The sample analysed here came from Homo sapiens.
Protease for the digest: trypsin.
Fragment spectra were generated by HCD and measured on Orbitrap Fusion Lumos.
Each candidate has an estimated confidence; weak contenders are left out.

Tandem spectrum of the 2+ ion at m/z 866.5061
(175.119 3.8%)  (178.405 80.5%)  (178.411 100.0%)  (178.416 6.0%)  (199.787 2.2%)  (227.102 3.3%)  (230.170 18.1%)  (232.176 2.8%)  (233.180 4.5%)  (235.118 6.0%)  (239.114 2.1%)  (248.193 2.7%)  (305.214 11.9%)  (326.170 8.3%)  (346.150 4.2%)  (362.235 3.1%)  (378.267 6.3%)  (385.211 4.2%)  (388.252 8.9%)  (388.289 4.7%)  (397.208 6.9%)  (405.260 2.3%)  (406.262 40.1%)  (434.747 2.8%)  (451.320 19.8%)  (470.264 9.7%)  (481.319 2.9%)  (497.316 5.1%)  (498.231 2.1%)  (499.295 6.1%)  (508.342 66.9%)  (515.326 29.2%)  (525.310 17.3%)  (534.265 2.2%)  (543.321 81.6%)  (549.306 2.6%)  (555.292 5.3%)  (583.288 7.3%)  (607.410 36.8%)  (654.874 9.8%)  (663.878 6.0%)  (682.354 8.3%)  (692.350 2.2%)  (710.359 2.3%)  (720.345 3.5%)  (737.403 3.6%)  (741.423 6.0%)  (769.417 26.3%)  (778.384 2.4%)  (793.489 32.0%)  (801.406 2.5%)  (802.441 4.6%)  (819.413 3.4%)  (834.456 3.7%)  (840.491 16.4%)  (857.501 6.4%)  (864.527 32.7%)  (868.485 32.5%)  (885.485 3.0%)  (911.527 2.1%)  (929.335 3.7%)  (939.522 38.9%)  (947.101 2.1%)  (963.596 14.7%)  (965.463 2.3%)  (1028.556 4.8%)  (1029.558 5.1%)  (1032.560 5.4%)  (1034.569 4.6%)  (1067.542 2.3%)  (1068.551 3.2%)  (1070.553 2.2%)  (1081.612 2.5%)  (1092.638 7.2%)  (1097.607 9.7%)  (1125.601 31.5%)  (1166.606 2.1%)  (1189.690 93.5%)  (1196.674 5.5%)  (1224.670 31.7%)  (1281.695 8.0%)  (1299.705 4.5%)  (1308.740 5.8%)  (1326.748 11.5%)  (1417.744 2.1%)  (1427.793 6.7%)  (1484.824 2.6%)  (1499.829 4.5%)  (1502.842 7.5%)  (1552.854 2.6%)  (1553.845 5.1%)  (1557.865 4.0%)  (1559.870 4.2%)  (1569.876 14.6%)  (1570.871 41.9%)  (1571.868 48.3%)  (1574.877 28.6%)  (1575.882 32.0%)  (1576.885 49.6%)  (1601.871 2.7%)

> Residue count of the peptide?
10 residues long.

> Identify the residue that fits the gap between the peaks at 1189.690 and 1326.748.
The match is histidine (H): gap 137.058, residue mass 137.059.

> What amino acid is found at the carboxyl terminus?
Lysine [K].

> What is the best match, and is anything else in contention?
[+304.2071]-THPEVAWVGK[+304.2071], confident

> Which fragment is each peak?
internal PE (227.102); internal HP (235.118); whole tag (305.214); internal PEV (326.170); a1+ (378.267); internal PEVA (397.208); b1+ (406.262); b5++ (434.747); y1+ (451.320); b6++ (470.264); y2+ (508.342); a2+ (515.326); b2-H2O+ (525.310); b2+ (543.321); internal PEVAW (583.288); y3+ (607.410); y9-H2O++ (654.874); y9++ (663.878); internal PEVAWV (682.354); a4+ (741.423); b4+ (769.417); y4+ (793.489); a5+ (840.491); p-H2O++ (857.501); y5+ (864.527); b5+ (868.485); a6+ (911.527); b6+ (939.522); y6+ (963.596); y7+ (1092.638); a7+ (1097.607); b7+ (1125.601); y8+ (1189.690); a8+ (1196.674); b8+ (1224.670); b9+ (1281.695); y9-H2O+ (1308.740); y9+ (1326.748)

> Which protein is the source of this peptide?
Dihydrolipoyl dehydrogenase, mitochondrial (DLD, P09622), residues 395 to 404.

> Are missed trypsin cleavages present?
No, none.

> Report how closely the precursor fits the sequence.
The error is +0.7 ppm, given a calculated m/z of 866.5055.

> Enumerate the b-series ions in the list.
b1, b2, b4, b5, b6, b7, b8 and b9.